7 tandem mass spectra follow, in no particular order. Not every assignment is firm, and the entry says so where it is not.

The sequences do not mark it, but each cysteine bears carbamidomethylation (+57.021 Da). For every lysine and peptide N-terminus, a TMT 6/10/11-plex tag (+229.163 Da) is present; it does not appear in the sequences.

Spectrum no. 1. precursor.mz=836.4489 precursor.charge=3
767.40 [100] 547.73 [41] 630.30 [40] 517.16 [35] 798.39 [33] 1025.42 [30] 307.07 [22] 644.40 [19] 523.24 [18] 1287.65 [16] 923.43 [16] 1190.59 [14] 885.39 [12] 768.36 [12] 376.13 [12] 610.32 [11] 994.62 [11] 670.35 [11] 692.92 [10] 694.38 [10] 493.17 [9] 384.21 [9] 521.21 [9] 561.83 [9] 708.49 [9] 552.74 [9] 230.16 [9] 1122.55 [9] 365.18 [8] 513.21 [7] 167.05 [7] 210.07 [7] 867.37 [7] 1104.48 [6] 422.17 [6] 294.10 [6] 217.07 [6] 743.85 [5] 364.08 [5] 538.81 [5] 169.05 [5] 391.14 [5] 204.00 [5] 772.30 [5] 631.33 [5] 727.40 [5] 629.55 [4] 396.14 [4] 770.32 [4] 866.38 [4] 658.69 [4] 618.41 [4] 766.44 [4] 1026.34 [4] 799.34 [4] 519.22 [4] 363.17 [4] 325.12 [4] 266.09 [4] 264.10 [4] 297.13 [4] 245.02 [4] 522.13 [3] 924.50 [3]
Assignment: ATDIPASAS[Phospho]PPPVAGVPFFK (95%)
Share of listed intensity explained: 73%
Observed mass: 2506.325 Da
Identified fragments:
767.40 [100] [y4] 547.73 [41] [y8 2+] 630.30 [40] [b4] 517.16 [35] [b3] 798.39 [33] [b6] 1025.42 [30] [b9-H3PO4] 307.07 [22] [?] 644.40 [19] [y10 2+] 523.24 [18] [y2] 1287.65 [16] [y10] 923.43 [16] [y6] 1190.59 [14] [y9] 885.39 [12] [b7] 768.36 [12] [y4 isotope] 376.13 [12] [y1] 610.32 [11] [b11-H3PO4 2+] 994.62 [11] [y7] 670.35 [11] [y3] 692.92 [10] [y11 2+] 694.38 [10] [?] 493.17 [9] [?] 384.21 [9] [y4 2+ or b2-H2O] 521.21 [9] [?] 561.83 [9] [b10-H3PO4 2+] 708.49 [9] [b13-H3PO4 2+] 552.74 [9] [?] 230.16 [9] [?] 1122.55 [9] [b10-H3PO4] 365.18 [8] [?] 513.21 [7] [?] 167.05 [7] [?] 210.07 [7] [?] 867.37 [7] [b7-H2O] 1104.48 [6] [y19 2+] 422.17 [6] [?] 294.10 [6] [?] 217.07 [6] [?] 743.85 [5] [b14-H3PO4 2+] 364.08 [5] [?] 538.81 [5] [?] 169.05 [5] [?] 391.14 [5] [?] 204.00 [5] [?] 772.30 [5] [b15-H3PO4 2+] 631.33 [5] [b4 isotope] 727.40 [5] [?] 629.55 [4] [?] 396.14 [4] [?] 770.32 [4] [a6] 866.38 [4] [y5] 658.69 [4] [?] 618.41 [4] [?] 766.44 [4] [?] 1026.34 [4] [b9-H3PO4 isotope] 799.34 [4] [b6 isotope] 519.22 [4] [?] 363.17 [4] [?] 325.12 [4] [?] 266.09 [4] [?] 264.10 [4] [?] 297.13 [4] [?] 245.02 [4] [?] 522.13 [3] [?] 924.50 [3] [y6 isotope]

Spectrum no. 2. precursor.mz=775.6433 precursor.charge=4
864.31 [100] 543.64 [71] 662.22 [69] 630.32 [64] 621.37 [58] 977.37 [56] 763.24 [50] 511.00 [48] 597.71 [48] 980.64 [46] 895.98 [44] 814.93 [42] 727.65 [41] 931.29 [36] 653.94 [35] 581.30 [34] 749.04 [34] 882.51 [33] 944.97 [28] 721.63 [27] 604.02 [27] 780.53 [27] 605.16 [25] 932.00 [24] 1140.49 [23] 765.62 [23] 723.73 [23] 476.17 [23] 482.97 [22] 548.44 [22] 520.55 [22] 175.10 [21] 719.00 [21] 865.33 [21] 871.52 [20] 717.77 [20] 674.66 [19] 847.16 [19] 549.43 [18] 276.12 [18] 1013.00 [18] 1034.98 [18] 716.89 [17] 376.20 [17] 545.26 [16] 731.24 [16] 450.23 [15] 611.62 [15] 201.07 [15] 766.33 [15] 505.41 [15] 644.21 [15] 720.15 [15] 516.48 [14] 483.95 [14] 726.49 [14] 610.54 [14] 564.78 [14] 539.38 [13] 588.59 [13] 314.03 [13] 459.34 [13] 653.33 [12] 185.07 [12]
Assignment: KGS[Phospho]RAS[Phospho]LGALSLEAYLTTGEAETR (98%)
Share of listed intensity explained: 47%
Observed mass: 3098.544 Da
Identified fragments:
864.31 [100] [y8] 543.64 [71] [?] 662.22 [69] [y6] 630.32 [64] [b13 3+] 621.37 [58] [?] 977.37 [56] [y9] 763.24 [50] [y7] 511.00 [48] [?] 597.71 [48] [?] 980.64 [46] [b14 2+] 895.98 [44] [b13-H3PO4 2+] 814.93 [42] [?] 727.65 [41] [y13 2+] 931.29 [36] [b14-H3PO4 2+] 653.94 [35] [b14 3+] 581.30 [34] [?] 749.04 [34] [?] 882.51 [33] [?] 944.97 [28] [b13 2+] 721.63 [27] [?] 604.02 [27] [?] 780.53 [27] [b10 2+] 605.16 [25] [y5] 932.00 [24] [?] 1140.49 [23] [y10] 765.62 [23] [?] 723.73 [23] [b9 2+] 476.17 [23] [y4] 482.97 [22] [?] 548.44 [22] [?] 520.55 [22] [?] 175.10 [21] [y1] 719.00 [21] [?] 865.33 [21] [y8 isotope] 871.52 [20] [b12-H2O 2+] 717.77 [20] [?] 674.66 [19] [?] 847.16 [19] [?] 549.43 [18] [?] 276.12 [18] [y2] 1013.00 [18] [b15-H3PO4 2+] 1034.98 [18] [?] 716.89 [17] [?] 376.20 [17] [?] 545.26 [16] [?] 731.24 [16] [b10-H3PO4 2+ or y21-H3PO4 3+] 450.23 [15] [?] 611.62 [15] [?] 201.07 [15] [?] 766.33 [15] [?] 505.41 [15] [?] 644.21 [15] [y6-H2O] 720.15 [15] [?] 516.48 [14] [?] 483.95 [14] [?] 726.49 [14] [?] 610.54 [14] [?] 564.78 [14] [?] 539.38 [13] [?] 588.59 [13] [?] 314.03 [13] [?] 459.34 [13] [?] 653.33 [12] [?] 185.07 [12] [?]

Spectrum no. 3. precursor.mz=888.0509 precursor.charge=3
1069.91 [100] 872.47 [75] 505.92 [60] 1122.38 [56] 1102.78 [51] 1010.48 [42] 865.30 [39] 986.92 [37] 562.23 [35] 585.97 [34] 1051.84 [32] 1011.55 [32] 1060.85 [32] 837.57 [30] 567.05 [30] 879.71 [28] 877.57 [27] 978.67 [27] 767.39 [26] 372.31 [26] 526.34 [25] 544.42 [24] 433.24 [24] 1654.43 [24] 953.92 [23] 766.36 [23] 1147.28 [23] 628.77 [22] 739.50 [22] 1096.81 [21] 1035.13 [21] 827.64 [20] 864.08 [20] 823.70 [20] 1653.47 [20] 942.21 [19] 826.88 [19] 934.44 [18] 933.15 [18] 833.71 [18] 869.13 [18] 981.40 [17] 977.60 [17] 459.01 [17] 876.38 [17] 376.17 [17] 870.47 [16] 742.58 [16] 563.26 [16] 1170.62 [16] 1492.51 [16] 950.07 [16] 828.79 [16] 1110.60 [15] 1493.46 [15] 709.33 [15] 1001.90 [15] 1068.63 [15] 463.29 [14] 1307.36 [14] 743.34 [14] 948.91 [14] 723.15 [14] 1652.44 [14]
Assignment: DDINS[Phospho]YECWCPFGFEGK (90%) / DDINSY[Phospho]ECWCPFGFEGK (5%)
Share of listed intensity explained: 28%
Observed mass: 2661.131 Da
Identified fragments under the best match:
1069.91 [100] [?] 872.47 [75] [?] 505.92 [60] [y7 2+] 1122.38 [56] [?] 1102.78 [51] [?] 1010.48 [42] [y7] 865.30 [39] [?] 986.92 [37] [?] 562.23 [35] [y3] 585.97 [34] [y8 2+] 1051.84 [32] [?] 1011.55 [32] [y7 isotope] 1060.85 [32] [?] 837.57 [30] [?] 567.05 [30] [?] 879.71 [28] [?] 877.57 [27] [?] 978.67 [27] [?] 767.39 [26] [?] 372.31 [26] [?] 526.34 [25] [?] 544.42 [24] [?] 433.24 [24] [y2] 1654.43 [24] [?] 953.92 [23] [?] 766.36 [23] [y5] 1147.28 [23] [?] 628.77 [22] [?] 739.50 [22] [?] 1096.81 [21] [?] 1035.13 [21] [?] 827.64 [20] [?] 864.08 [20] [?] 823.70 [20] [y11 2+] 1653.47 [20] [?] 942.21 [19] [?] 826.88 [19] [b10 2+] 934.44 [18] [?] 933.15 [18] [?] 833.71 [18] [?] 869.13 [18] [?] 981.40 [17] [?] 977.60 [17] [b13 2+] 459.01 [17] [?] 876.38 [17] [?] 376.17 [17] [y1] 870.47 [16] [?] 742.58 [16] [?] 563.26 [16] [y3 isotope] 1170.62 [16] [y8] 1492.51 [16] [b9] 950.07 [16] [?] 828.79 [16] [?] 1110.60 [15] [y16-H3PO4 2+] 1493.46 [15] [b9 isotope] 709.33 [15] [y4] 1001.90 [15] [b14-H3PO4 2+] 1068.63 [15] [?] 463.29 [14] [?] 1307.36 [14] [?] 743.34 [14] [?] 948.91 [14] [b12 2+] 723.15 [14] [?] 1652.44 [14] [b10]

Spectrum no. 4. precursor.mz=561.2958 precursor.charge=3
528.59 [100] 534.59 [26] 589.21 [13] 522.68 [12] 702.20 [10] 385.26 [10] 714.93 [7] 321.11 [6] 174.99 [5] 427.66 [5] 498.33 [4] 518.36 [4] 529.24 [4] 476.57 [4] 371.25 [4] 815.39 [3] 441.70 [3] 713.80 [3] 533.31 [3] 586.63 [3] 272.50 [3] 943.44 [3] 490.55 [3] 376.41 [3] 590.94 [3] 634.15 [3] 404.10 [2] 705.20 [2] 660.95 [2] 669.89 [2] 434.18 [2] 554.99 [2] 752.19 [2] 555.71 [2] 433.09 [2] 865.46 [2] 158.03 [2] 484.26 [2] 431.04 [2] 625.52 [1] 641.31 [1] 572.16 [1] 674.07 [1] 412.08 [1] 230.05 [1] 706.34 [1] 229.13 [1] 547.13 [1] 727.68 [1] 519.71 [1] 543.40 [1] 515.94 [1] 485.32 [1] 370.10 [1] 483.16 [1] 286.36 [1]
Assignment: RWS[Phospho]QLLANSAAR (99%)
Share of listed intensity explained: 59%
Observed mass: 1680.866 Da
Identified fragments:
528.59 [100] [prec-H3PO4 3+] 534.59 [26] [?] 589.21 [13] [y6] 522.68 [12] [?] 702.20 [10] [y7] 385.26 [10] [b4-H3PO4 2+] 714.93 [7] [?] 321.11 [6] [b3-H3PO4 2+] 174.99 [5] [y1] 427.66 [5] [?] 498.33 [4] [b6-H3PO4 2+] 518.36 [4] [?] 529.24 [4] [?] 476.57 [4] [?] 371.25 [4] [?] 815.39 [3] [y8] 441.70 [3] [b5-H3PO4 2+] 713.80 [3] [?] 533.31 [3] [?] 586.63 [3] [?] 272.50 [3] [?] 943.44 [3] [y9] 490.55 [3] [?] 376.41 [3] [?] 590.94 [3] [b8-H3PO4 2+] 634.15 [3] [b9-H3PO4 2+] 404.10 [2] [y4] 705.20 [2] [b11-H3PO4 2+] 660.95 [2] [?] 669.89 [2] [b10-H3PO4 2+] 434.18 [2] [b4 2+] 554.99 [2] [?] 752.19 [2] [?] 555.71 [2] [?] 433.09 [2] [?] 865.46 [2] [?] 158.03 [2] [?] 484.26 [2] [?] 431.04 [2] [?] 625.52 [1] [?] 641.31 [1] [b3-H3PO4] 572.16 [1] [?] 674.07 [1] [?] 412.08 [1] [?] 230.05 [1] [?] 706.34 [1] [?] 229.13 [1] [?] 547.13 [1] [?] 727.68 [1] [?] 519.71 [1] [?] 543.40 [1] [?] 515.94 [1] [?] 485.32 [1] [?] 370.10 [1] [?] 483.16 [1] [?] 286.36 [1] [?]

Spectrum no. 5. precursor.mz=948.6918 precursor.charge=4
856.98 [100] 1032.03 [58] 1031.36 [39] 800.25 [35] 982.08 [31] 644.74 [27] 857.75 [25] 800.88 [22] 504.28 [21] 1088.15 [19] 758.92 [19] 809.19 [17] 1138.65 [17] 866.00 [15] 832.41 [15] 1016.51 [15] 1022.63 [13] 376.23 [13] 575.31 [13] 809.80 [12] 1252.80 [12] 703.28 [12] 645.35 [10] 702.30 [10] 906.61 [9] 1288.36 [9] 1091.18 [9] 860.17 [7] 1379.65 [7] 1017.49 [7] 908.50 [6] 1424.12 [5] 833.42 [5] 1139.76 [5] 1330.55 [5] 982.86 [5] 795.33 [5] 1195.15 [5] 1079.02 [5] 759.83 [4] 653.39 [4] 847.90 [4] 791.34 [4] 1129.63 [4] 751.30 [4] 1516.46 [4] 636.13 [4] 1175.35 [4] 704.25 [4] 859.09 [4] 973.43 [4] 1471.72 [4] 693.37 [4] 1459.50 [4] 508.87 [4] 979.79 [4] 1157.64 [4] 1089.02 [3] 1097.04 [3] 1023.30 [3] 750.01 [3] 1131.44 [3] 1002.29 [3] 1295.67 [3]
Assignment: GSNS[Phospho]GM[Oxidation]DSNIDLTIVEDEEEESVALEQAQK (40%) / GS[Phospho]NSGM[Oxidation]DSNIDLTIVEDEEEESVALEQAQK (35%) / GSNSGM[Oxidation]DS[Phospho]NIDLTIVEDEEEESVALEQAQK (20%)
Observed mass: 3790.738 Da
Identified fragments under the best match:
856.98 [100] [?] 1032.03 [58] [?] 1031.36 [39] [y16 2+] 800.25 [35] [?] 982.08 [31] [y15 2+] 644.74 [27] [b10 2+] 857.75 [25] [?] 800.88 [22] [?] 504.28 [21] [y2] 1088.15 [19] [y17 2+] 758.92 [19] [b12 2+] 809.19 [17] [?] 1138.65 [17] [y18 2+] 866.00 [15] [b14 2+] 832.41 [15] [y5] 1016.51 [15] [y7] 1022.63 [13] [y16-H2O 2+] 376.23 [13] [y1] 575.31 [13] [y3] 809.80 [12] [?] 1252.80 [12] [y20 2+] 703.28 [12] [y4] 645.35 [10] [?] 702.30 [10] [b11 2+] 906.61 [9] [b15-H2O 2+] 1288.36 [9] [b10] 1091.18 [9] [?] 860.17 [7] [?] 1379.65 [7] [b23-H2O 2+] 1017.49 [7] [y7 isotope] 908.50 [6] [?] 1424.12 [5] [b24 2+] 833.42 [5] [y5 isotope] 1139.76 [5] [?] 1330.55 [5] [?] 982.86 [5] [?] 795.33 [5] [y12 2+] 1195.15 [5] [y19 2+] 1079.02 [5] [y17-H2O 2+] 759.83 [4] [?] 653.39 [4] [?] 847.90 [4] [?] 791.34 [4] [?] 1129.63 [4] [y18-H2O 2+] 751.30 [4] [?] 1516.46 [4] [b12] 636.13 [4] [?] 1175.35 [4] [b9] 704.25 [4] [y4 isotope] 859.09 [4] [?] 973.43 [4] [?] 1471.72 [4] [b25-H2O 2+] 693.37 [4] [?] 1459.50 [4] [?] 508.87 [4] [y7 2+] 979.79 [4] [b16 2+] 1157.64 [4] [?] 1089.02 [3] [?] 1097.04 [3] [?] 1023.30 [3] [?] 750.01 [3] [?] 1131.44 [3] [?] 1002.29 [3] [?] 1295.67 [3] [b21 2+]

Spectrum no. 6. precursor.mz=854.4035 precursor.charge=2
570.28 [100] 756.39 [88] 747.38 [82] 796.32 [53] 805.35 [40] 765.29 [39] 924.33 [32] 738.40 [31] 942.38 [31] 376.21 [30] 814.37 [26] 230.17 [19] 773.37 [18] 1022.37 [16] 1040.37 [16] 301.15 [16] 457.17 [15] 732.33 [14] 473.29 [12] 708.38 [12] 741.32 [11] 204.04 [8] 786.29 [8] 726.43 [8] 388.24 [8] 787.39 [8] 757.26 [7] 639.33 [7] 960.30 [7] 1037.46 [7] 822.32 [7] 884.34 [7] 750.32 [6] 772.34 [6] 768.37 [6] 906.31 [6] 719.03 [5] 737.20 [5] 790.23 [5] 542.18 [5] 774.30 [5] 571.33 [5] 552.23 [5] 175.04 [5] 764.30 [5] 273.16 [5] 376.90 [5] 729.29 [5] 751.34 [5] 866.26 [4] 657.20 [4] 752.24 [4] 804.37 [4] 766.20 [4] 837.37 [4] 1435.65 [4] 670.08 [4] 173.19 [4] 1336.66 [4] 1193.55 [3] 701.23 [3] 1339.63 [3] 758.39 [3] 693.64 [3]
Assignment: ASS[Phospho]LSESS[Phospho]PPK (50%) / ASSLS[Phospho]ESS[Phospho]PPK (30%) / ASSLSES[Phospho]S[Phospho]PPK (5%) / ASS[Phospho]LSES[Phospho]SPPK (5%)
Observed mass: 1706.792 Da
Identified fragments under the best match:
570.28 [100] [y3 or b4-H3PO4] 756.39 [88] [?] 747.38 [82] [?] 796.32 [53] [?] 805.35 [40] [prec-H3PO4 2+] 765.29 [39] [?] 924.33 [32] [?] 738.40 [31] [?] 942.38 [31] [y7-H3PO4] 376.21 [30] [y1] 814.37 [26] [?] 230.17 [19] [?] 773.37 [18] [?] 1022.37 [16] [y7-H2O] 1040.37 [16] [b8-H3PO4 or y7] 301.15 [16] [b1] 457.17 [15] [b3-H3PO4] 732.33 [14] [?] 473.29 [12] [y2] 708.38 [12] [?] 741.32 [11] [?] 204.04 [8] [?] 786.29 [8] [b6-H3PO4] 726.43 [8] [y5-H3PO4] 388.24 [8] [b2] 787.39 [8] [?] 757.26 [7] [?] 639.33 [7] [y4-H3PO4] 960.30 [7] [?] 1037.46 [7] [?] 822.32 [7] [?] 884.34 [7] [b6] 750.32 [6] [?] 772.34 [6] [?] 768.37 [6] [?] 906.31 [6] [?] 719.03 [5] [?] 737.20 [5] [?] 790.23 [5] [?] 542.18 [5] [?] 774.30 [5] [?] 571.33 [5] [?] 552.23 [5] [y3-H2O] 175.04 [5] [?] 764.30 [5] [?] 273.16 [5] [a1] 376.90 [5] [?] 729.29 [5] [?] 751.34 [5] [?] 866.26 [4] [b6-H2O] 657.20 [4] [b5-H3PO4] 752.24 [4] [?] 804.37 [4] [?] 766.20 [4] [?] 837.37 [4] [?] 1435.65 [4] [?] 670.08 [4] [?] 173.19 [4] [?] 1336.66 [4] [?] 1193.55 [3] [?] 701.23 [3] [?] 1339.63 [3] [?] 758.39 [3] [?] 693.64 [3] [?]

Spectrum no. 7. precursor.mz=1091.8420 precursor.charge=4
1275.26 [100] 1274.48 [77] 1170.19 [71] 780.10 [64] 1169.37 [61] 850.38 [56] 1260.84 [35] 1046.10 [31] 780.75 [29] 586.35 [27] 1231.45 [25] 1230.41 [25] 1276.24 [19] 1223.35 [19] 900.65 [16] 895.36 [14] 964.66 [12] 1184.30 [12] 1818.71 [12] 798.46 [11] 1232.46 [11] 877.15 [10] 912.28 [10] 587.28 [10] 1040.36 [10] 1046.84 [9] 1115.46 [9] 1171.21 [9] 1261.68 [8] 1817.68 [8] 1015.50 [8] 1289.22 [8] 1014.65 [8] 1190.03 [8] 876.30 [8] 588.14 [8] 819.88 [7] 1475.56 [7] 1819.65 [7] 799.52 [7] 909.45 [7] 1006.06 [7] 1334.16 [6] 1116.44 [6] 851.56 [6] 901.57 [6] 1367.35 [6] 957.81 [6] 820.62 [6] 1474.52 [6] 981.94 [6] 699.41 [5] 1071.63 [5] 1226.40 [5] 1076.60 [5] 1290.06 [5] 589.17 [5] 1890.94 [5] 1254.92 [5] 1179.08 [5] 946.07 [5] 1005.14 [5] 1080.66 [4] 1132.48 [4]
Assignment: unidentified
Observed mass: 4363.339 Da

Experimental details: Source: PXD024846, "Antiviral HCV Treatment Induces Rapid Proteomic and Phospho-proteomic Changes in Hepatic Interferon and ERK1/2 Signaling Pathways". Species: Homo sapiens. The study asks how the liver proteome and phosphoproteome change when chronic hepatitis C is treated with direct-acting antivirals. Paired liver biopsies from 8 patients, taken before and immediately after treatment, were TMT-labelled and analysed for global proteins and phosphopeptides. Lysates reduced, alkylated, methanol/chloroform precipitated, LysC/trypsin digested, TMT10plex labelled, pooled; Fe-NTA phosphopeptide enrichment; nanoLC C18 Orbitrap, SPS-MS3 (HCD) and a second HCD-MS2 ion-trap analysis. The spectra were recorded on Orbitrap Fusion. MS2 resolution: low (0.5 m/z tolerance).